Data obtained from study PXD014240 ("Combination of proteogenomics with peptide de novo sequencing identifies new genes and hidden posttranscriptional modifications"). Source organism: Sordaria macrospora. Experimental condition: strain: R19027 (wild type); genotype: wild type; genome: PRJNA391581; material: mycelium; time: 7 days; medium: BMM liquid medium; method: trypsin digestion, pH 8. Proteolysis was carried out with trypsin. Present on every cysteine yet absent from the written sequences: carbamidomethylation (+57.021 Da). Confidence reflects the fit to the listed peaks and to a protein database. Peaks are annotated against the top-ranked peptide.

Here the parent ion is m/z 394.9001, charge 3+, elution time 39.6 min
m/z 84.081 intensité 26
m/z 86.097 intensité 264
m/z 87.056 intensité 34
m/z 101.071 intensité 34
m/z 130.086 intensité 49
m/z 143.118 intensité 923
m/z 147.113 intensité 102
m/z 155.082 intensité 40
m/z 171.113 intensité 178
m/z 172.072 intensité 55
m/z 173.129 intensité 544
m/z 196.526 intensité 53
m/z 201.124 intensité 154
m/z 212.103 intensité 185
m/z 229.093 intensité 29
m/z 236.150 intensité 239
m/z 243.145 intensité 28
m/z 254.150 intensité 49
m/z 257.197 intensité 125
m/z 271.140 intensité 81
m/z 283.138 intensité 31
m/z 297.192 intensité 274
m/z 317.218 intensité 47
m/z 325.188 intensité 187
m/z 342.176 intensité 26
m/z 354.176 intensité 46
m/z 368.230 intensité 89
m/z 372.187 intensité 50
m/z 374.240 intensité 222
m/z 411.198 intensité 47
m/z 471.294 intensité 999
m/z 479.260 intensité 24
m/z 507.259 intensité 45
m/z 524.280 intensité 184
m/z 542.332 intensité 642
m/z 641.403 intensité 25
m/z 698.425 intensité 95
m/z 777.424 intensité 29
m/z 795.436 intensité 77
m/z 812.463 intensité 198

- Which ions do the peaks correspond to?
  - 147.113: y1 +K
- 317.218: y3 +GI
- 374.240: y4 +G
- 471.294: y5 +P
- 236.150: y5²⁺
- 542.332: y6 +A
- 641.403: y7 +V
- 698.425: y8 +G
- 812.463: y9 +N
- 171.113: b2 +GI
- 130.086: y1-NH3
- 795.436: y9-NH3
- 254.150: b3-H2O
- 524.280: b6-H2O
- 143.118: a2
- 155.082: int(PG)
- 172.072: int(NG)
- 173.129: int(TV-CO)
- 201.124: int(TV)
- 212.103: int(PGG)
- 271.140: int(VNG)
- 283.138: int(APGG)
- 325.188: int(GVAP)
- 342.176: int(NGVA)
- 372.187: int(TVNG)
- 84.081: imm. K-NH3
- 86.097: imm. L/I
- 87.056: imm. N

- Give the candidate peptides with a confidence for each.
  1) GITVNGVAPGGIK | 0.99